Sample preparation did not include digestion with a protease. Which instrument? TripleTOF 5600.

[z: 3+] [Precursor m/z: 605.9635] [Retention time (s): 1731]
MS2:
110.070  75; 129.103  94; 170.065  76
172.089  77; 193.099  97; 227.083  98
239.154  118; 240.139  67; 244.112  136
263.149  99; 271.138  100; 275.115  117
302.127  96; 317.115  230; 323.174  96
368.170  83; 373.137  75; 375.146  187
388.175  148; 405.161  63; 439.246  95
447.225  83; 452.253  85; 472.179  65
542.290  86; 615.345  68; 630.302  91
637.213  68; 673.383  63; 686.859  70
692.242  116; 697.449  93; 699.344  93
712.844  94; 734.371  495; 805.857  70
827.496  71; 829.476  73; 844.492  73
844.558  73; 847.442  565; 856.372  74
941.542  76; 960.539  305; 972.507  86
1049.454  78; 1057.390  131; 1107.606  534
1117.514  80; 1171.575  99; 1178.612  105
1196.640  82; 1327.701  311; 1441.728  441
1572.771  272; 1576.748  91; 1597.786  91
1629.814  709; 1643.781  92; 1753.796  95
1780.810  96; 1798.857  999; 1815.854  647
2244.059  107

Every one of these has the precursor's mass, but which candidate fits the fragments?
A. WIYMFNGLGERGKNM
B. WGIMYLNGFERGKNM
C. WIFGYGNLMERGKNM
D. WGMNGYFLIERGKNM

Option: D; peptide: WGMNGYFLIERGKNM. Count of matched b and y ions: 3 for A, 5 for B, 4 for C and 12 for D.

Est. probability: 0.99
Peak identities: y6 (734.371) | y7 (847.442) | y8 (960.539) | y9 (1107.606) | y11 (1327.701) | y12 (1441.728) | y13 (1572.771) | y14 (1629.814) | b2 (244.112) | b3 (375.146) | b7 (856.372) | b12^2 (712.844) | b4-NH3 (472.179) | b6-NH3 (692.242) | internal-GYF (368.170)